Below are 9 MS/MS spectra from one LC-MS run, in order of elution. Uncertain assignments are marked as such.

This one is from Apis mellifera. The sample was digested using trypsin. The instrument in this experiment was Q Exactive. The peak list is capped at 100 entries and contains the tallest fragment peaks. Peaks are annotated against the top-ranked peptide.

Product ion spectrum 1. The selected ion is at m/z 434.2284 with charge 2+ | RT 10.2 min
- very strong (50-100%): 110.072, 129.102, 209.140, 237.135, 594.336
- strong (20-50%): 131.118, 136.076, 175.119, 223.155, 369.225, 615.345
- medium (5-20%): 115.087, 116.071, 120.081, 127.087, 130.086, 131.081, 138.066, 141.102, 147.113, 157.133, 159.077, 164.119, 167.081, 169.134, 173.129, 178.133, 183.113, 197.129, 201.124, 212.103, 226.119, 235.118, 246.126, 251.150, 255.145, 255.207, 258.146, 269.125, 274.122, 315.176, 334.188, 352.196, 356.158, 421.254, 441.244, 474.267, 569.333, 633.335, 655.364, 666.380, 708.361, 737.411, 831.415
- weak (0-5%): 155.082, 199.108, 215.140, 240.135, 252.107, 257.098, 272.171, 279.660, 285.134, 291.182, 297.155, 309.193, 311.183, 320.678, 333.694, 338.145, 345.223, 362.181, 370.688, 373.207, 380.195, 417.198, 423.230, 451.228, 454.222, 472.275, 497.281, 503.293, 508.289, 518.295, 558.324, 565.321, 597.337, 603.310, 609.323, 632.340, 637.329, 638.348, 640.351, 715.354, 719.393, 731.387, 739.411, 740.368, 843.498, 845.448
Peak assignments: [(175.119, "y(1)"), (272.171, "y(2)"), (369.225, "y(3)"), (497.281, "y(4)"), (594.336, "y(5)"), (274.122, "b(2)"), (255.145, "y(2)-NH3"), (352.196, "y(3)-NH3"), (246.126, "a(2)")]
Match: LC[Carbamidomethyl]PQPPR (0.80)

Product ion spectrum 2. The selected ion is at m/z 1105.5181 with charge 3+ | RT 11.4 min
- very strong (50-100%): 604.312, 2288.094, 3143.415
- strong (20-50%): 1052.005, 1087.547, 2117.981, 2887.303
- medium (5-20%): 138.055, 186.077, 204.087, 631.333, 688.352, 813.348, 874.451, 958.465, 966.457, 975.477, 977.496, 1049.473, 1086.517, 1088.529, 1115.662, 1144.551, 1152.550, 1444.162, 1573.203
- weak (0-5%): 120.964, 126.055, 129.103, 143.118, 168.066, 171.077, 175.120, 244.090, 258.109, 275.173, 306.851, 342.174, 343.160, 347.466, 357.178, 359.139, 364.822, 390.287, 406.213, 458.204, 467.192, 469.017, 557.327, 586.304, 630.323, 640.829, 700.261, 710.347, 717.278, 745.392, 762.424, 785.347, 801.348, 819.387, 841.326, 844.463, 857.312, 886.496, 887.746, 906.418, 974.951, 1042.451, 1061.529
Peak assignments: -
Match: unassigned

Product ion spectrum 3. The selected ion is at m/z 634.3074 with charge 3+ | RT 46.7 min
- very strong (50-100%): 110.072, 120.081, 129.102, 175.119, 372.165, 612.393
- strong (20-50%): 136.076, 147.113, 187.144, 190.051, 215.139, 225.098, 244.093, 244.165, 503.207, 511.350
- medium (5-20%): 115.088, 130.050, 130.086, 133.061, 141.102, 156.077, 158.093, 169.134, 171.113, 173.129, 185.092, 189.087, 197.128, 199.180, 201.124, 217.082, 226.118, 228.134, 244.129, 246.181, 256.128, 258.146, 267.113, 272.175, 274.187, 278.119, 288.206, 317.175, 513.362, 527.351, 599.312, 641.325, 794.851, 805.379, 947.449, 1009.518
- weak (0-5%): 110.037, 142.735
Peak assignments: -
Match: no reliable match

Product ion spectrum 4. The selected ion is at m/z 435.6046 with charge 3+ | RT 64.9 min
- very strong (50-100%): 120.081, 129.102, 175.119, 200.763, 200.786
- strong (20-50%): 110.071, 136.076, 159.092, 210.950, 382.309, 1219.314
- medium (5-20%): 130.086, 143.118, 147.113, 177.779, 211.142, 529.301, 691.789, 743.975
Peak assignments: -
Match: none found

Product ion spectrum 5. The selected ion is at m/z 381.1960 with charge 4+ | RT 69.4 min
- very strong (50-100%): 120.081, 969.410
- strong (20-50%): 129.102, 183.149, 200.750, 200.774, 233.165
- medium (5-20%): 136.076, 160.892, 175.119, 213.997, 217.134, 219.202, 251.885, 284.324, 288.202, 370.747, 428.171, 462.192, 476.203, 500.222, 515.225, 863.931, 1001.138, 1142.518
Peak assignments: [(175.119, "y(1)"), (288.202, "y(2)"), (136.076, "Imm-Y")]
Match: KRSESHTYMNLR (0.55)

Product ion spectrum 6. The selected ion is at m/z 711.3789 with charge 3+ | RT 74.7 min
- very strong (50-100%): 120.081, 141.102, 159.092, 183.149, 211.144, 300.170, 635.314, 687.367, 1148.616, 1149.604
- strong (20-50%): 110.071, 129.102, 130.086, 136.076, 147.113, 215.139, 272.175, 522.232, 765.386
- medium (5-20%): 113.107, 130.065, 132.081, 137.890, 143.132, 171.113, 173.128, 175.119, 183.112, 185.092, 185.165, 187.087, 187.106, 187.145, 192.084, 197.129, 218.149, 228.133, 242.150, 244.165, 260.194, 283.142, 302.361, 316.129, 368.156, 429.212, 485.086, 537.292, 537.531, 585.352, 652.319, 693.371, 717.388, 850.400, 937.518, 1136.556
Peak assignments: [(147.113, "y(1)"), (260.194, "y(2)"), (687.367, "y(6)"), (1148.616, "y(10)"), (300.170, "b(2)"), (429.212, "b(3)"), (129.102, "y(1)-H2O"), (130.086, "y(1)-NH3"), (272.175, "a(2)"), (110.071, "Imm-H"), (159.092, "Imm-W")]
Match: IWELTPIMPLNHPDTNIK (0.90)
Precursor error: +0.6 ppm
Matched intensity: 34%
Backbone bonds with an ion: 6 of 17

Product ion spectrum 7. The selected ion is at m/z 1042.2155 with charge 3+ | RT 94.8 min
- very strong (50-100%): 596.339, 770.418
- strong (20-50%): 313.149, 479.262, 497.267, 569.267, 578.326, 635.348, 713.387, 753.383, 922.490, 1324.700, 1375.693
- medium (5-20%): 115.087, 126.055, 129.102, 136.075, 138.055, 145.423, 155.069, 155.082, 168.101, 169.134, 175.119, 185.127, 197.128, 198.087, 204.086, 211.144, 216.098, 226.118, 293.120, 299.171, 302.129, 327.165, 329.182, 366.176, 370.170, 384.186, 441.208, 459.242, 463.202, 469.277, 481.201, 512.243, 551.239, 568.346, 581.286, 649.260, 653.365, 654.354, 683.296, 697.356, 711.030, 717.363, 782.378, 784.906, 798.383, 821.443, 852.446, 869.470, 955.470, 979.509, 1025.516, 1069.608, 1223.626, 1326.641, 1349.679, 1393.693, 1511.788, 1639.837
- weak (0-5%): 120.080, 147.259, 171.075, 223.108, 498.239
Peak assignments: -
Match: unknown

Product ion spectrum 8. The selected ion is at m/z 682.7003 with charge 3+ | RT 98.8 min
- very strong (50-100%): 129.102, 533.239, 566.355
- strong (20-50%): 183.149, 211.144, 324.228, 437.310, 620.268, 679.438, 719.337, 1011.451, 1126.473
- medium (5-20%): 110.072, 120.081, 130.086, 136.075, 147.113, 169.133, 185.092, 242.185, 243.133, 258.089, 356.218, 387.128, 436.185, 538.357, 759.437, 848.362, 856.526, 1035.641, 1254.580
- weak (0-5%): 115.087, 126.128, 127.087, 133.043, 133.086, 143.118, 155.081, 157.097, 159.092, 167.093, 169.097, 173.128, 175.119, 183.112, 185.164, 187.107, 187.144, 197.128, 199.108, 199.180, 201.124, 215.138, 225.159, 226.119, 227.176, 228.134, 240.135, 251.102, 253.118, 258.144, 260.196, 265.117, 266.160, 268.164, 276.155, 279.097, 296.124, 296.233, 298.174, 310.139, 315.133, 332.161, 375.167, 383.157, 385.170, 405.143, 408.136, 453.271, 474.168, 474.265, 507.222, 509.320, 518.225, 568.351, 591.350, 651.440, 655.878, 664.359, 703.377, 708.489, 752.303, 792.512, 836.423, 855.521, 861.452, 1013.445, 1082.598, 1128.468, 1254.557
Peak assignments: -
Match: no reliable match

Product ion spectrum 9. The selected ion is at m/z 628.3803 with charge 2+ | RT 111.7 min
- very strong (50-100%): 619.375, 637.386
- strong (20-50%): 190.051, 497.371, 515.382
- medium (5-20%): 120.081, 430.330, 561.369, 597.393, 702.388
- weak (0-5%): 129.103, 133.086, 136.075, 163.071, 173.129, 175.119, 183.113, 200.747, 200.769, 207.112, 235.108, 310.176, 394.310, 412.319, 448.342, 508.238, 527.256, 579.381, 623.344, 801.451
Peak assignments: [(175.119, "y(1)"), (801.451, "y(7)"), (597.393, "b(6)"), (183.113, "b(2)-NH3"), (579.381, "b(6)-H2O"), (619.375, "prec-H2O^2+")]
Match: KAVRAALLEER (0.60)